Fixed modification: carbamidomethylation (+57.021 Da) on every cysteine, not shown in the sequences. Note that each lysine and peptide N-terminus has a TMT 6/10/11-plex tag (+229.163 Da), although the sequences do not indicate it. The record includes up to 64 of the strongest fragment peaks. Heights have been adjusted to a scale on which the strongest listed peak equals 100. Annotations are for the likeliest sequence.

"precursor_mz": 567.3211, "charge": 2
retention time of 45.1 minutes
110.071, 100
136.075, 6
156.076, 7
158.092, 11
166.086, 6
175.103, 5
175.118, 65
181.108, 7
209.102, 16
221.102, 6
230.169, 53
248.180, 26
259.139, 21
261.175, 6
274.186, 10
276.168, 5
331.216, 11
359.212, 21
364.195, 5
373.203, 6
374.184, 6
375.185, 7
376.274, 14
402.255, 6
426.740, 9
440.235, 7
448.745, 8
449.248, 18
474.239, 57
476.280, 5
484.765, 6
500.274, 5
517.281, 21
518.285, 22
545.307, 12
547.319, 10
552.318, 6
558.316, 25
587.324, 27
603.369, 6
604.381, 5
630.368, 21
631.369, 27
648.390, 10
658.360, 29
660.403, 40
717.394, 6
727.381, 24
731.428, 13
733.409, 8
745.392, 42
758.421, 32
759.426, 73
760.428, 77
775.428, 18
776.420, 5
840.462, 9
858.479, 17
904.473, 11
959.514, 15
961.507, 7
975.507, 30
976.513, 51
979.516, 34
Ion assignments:
y1-NH3	158.092
y1	175.118
cleaved tag	230.169
y2-NH3	259.139
y2	276.168
a1	331.216
b1	359.212
b2	474.239
y4	476.280
y5	547.319
parent-H2O++	558.316
b3	587.324
a4	630.368
b4	658.360
y6	660.403
a5	717.394
b5-H2O	727.381
b5	745.392
y7	775.428
b6-H2O	840.462
b6	858.479
b7	959.514
Ranking:
- EDIASLTR 98%
Modified residues: only the fixed ones
Elemental formula: C45[13C]4H85N12[15N]O17
Mass error: -1.3 ppm
Intensity explained: 42%
Bonds covered: 7 of 7
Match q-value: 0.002

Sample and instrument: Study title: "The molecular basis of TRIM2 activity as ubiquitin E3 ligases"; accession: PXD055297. Species listed for the study: Homo sapiens and Mus musculus. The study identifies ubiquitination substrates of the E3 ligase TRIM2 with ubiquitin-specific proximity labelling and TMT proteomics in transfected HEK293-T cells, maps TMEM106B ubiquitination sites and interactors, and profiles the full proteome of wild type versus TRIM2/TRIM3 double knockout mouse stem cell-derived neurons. The peptides result from digestion with trypsin. Note that fragmentation was by HCD.